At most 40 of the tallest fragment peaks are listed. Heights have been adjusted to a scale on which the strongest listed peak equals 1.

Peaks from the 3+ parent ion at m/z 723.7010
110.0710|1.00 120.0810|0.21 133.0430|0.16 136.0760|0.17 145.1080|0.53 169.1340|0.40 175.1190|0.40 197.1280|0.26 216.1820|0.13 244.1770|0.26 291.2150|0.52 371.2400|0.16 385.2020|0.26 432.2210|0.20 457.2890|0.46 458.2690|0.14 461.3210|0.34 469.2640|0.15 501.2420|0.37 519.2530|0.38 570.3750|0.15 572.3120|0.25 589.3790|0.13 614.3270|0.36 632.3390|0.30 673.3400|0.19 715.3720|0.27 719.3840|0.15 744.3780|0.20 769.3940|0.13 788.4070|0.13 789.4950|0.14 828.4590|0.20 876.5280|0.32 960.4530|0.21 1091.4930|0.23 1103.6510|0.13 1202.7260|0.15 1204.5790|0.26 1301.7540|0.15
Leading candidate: [+144.1021]-SEASLHPVLMSEAPWNTR [very high, 99%]
Calculated monoisotopic mass: 2168.0806 Da
Precursor error: +0.3 ppm
Matched intensity: 55%
Cleavages seen: 10 of 17
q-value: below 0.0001
Source protein: Actin-like protein 6A (Actl6a, Q9Z2N8)
Position in protein: 113-130
Observed mass: 2168.081 Da
What each peak is: immonium H 110.0710 | whole tag 145.1080 | internal-PV-CO 169.1340 | y1 175.1190 | internal-PV 197.1280 | b6 2+ 385.2020 | b3 432.2210 | b4-H2O 501.2420 | b4 519.2530 | b5-H2O 614.3270 | b5 632.3390 | y5 673.3400 | y6 744.3780 | b6 769.3940 | b14-H2O 2+ 788.4070 | y8 960.4530 | y9 1091.4930 | y10 1204.5790

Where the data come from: Sample organism: Mus musculus. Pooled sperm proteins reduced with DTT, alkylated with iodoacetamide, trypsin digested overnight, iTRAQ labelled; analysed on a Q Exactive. Recorded for this sample: material: sperm; itraq mix: Cmtm4 knockout and wild type. Digestion of the proteins employed trypsin. Run on Q Exactive.